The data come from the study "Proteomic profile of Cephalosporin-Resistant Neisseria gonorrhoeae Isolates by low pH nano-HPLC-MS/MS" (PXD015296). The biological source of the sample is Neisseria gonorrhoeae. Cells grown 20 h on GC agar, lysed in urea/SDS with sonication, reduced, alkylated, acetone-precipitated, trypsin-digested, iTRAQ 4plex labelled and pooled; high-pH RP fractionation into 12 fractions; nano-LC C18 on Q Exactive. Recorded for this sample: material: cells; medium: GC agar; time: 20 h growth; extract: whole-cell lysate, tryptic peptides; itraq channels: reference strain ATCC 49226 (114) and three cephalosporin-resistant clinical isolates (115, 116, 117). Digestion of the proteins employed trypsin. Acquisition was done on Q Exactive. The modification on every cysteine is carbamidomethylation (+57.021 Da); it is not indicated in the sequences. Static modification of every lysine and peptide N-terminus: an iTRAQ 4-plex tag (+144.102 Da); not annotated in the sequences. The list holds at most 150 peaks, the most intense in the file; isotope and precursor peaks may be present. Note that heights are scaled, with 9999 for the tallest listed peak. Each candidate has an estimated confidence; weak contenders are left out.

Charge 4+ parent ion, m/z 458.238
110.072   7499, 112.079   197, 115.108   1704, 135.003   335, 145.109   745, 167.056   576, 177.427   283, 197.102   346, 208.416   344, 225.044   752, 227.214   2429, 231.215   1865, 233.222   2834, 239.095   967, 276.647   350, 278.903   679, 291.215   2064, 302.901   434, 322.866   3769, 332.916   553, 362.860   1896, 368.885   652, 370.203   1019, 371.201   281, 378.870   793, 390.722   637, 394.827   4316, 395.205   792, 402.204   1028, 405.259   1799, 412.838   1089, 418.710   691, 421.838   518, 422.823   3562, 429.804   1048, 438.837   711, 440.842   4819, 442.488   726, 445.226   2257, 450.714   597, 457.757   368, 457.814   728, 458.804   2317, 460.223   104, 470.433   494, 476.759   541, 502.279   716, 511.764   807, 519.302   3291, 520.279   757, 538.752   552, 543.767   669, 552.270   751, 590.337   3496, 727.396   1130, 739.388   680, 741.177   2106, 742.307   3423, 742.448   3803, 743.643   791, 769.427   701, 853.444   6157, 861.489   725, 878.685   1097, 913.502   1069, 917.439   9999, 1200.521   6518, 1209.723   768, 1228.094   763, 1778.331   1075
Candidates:
- RPM[Oxidation]SGNNVSHANNK: very high, 99%
Molecular formula: C68[13C]6H124N26[15N]2O24S
Theoretical neutral mass: 1828.9206 Da
Explained intensity: 38%
Bond coverage: 7 of 13
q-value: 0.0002
Protein match: Large ribosomal subunit protein bL28 (rpmB, Q5F682)
Protein positions: 11-24
Neutral mass: 1828.923 Da
Peak identities:
- 110.072: immonium H
- 115.108: reporter
- 145.109: whole tag
- 291.215: y1
- 395.205: int. VSHA
- 402.204: b6 2+
- 405.259: y2
- 450.714: b7-NH3 2+
- 502.279: y3-NH3
- 519.302: y3
- 543.767: b9-NH3 2+
- 552.270: b9 2+
- 590.337: y4
- 727.396: y5
- 853.444: b7-CH4SO
- 913.502: y7
- 917.439: b7